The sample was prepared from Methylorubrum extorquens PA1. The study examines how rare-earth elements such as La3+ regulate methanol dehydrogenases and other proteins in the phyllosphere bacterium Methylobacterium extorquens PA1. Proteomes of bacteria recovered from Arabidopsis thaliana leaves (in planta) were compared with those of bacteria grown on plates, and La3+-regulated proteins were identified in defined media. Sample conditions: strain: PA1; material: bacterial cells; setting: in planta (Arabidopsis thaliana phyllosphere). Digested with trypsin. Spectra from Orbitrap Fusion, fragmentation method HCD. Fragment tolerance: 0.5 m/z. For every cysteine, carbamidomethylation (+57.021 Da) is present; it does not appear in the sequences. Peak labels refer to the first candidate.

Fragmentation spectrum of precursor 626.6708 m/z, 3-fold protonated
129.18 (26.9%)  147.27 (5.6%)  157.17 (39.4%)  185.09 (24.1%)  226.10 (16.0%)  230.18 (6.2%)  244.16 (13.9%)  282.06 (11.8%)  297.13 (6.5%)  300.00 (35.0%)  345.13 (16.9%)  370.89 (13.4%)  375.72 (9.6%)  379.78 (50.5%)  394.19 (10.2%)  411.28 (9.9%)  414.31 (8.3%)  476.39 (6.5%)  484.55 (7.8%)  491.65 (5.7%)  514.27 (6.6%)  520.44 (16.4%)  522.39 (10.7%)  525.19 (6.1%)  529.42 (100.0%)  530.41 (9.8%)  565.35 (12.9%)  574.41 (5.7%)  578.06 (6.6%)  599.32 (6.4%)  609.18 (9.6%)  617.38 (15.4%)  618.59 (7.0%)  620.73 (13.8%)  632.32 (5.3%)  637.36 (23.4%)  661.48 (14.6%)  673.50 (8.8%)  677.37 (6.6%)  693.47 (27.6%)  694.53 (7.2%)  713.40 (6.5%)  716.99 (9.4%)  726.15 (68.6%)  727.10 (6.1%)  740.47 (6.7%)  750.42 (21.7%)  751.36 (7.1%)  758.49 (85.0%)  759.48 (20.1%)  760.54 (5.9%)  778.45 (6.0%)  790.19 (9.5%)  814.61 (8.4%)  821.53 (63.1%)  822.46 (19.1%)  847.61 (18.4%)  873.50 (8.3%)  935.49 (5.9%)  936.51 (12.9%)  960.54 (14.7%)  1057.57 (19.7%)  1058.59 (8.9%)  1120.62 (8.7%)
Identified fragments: 147.27 y1 +K; 345.13 y3 +PT; 574.41 y5 +TK; 661.48 y6 +S; 758.49 y7 +P; 379.78 y7²⁺; 873.50 y8 +D; 960.54 y9 +S; 1057.57 y10 +P; 529.42 y10²⁺; 677.37 y14²⁺; 726.15 y15²⁺ +P; 790.19 y16²⁺ +K; 847.61 y17²⁺ +D; 185.09 b2 +AL; 300.00 b3 +D; 525.19 b5 +KP; 693.47 b7 +PA; 750.42 b8 +G; 375.72 b8²⁺; 821.53 b9 +A; 1120.62 b12 +PSD; 129.18 y1-H2O; 230.18 y2-H2O; 740.47 y7-H2O; 520.44 y10-H2O²⁺; 716.99 y15-H2O²⁺; 157.17 a2; 411.28 b9²⁺ or b4-NH3; 620.73 parent-H2O³⁺; 694.53 b7+i; 751.36 b8+i; 759.48 y7+i; 822.46 b9+i; 1058.59 y10+i
Likeliest peptide: ALDKPPAGAPSDPSTKPTK [confident]
Elemental formula: C82H136N22O28; Error: +0.6 ppm; Explained intensity: 75%; Bond coverage: 14 of 18; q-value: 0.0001; Precursor neutral mass: 1876.991 Da; Residues whose order the peaks leave open: A1-L2, P6-A7, T15-K16, P17-T18